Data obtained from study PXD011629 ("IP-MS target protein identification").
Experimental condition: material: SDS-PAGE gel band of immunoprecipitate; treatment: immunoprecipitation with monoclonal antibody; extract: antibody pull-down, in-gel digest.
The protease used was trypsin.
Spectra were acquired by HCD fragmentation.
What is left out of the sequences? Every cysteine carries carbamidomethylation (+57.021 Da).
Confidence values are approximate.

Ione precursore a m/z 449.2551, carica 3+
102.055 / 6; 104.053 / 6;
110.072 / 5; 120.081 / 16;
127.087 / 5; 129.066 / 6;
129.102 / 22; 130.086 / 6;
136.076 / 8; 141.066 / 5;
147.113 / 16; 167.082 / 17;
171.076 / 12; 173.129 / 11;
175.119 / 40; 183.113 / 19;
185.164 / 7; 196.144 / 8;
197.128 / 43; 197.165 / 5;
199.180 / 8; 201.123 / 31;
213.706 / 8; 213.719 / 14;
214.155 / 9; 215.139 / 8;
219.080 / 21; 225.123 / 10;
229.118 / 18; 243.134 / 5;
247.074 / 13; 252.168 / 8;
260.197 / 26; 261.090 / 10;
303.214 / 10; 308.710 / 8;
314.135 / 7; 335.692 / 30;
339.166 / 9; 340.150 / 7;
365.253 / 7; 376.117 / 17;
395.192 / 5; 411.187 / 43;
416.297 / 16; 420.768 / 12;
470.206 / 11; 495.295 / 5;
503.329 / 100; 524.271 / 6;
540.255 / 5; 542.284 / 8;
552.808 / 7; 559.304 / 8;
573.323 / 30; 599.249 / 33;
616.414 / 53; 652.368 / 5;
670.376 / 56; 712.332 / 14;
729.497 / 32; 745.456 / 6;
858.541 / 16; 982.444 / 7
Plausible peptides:
1. QLDMELISLKR [very high]
Modifications: none
Chemical formula: C58H104N16O18S
Monoisotopic mass: 1344.7435 Da
Bond coverage: 9 of 10
Identified fragments: y(4) (503.329) | y(5) (616.414) | y(1) (175.119) | b(5)-H2O (599.249) | y(6) (729.497) | int. IS (201.123) | int. DM-CO (219.080) | int. IS-H2O (183.113) | int. LD (229.118) | int. DME (376.117) | y(3) (416.297) | y(7) (858.541) | b(6)-H2O (712.332) | int. DM (247.074) | y(7)-H2O++ (420.768) | int. IS-CO (173.129) | b(4)-H2O (470.206) | int. ME (261.090) | y(2) (303.214) | b(2)-NH3 (225.123) | a(2) (214.155) | b(3)-H2O (339.166) | int. EL-CO (215.139) | y(5)++ (308.710) | y(4)++ (252.168) | y(6)++ (365.253) | b(3)-NH3 (340.150) | y(9)++ (552.808) | imm(M) (104.053) | imm(E) (102.055) | y(8)++ (495.295) | int. EL (243.134)